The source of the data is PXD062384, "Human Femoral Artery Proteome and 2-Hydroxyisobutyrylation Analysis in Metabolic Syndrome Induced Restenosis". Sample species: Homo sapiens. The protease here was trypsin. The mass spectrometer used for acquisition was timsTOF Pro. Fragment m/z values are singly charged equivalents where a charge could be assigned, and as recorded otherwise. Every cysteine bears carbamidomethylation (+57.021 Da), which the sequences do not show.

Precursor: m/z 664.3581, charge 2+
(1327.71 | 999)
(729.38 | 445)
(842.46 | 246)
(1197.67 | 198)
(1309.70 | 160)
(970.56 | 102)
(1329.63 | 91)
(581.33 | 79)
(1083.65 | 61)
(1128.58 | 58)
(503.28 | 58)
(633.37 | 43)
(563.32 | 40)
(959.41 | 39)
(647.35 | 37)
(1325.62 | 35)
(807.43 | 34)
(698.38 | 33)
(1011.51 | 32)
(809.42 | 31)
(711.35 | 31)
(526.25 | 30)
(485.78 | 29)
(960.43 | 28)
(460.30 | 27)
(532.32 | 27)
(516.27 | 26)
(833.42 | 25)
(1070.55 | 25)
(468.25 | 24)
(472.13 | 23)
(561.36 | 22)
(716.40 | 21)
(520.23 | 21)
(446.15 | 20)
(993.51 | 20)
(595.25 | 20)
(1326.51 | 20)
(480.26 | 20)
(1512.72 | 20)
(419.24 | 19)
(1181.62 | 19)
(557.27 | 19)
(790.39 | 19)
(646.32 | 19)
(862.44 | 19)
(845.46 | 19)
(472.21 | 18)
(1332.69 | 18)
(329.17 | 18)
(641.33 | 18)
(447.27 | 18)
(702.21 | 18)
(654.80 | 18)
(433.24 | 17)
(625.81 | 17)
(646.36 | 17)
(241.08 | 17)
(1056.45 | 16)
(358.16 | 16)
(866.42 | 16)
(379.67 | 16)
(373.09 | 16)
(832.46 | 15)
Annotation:
358.16	b3
468.25	b4-H2O
485.78	y9(2+)
503.28	y5
526.25	int PEGEL
581.33	b5-H2O
729.38	y7
807.43	b7-H2O
842.46	y8
970.56	y9
1011.51	b9
1083.65	y10
1181.62	b11
1327.71	precursor
Peptide call: EDLKLPEGELGK (firm, 99%)
Mods: none | Chemical formula: C58H98N14O21 | Matched intensity: 58% | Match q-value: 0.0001 | Taxon: Homo sapiens | Neutral mass: 1326.702 Da | Order taken from the database: E1-D2, P6-E7, G8-E9, L10-G11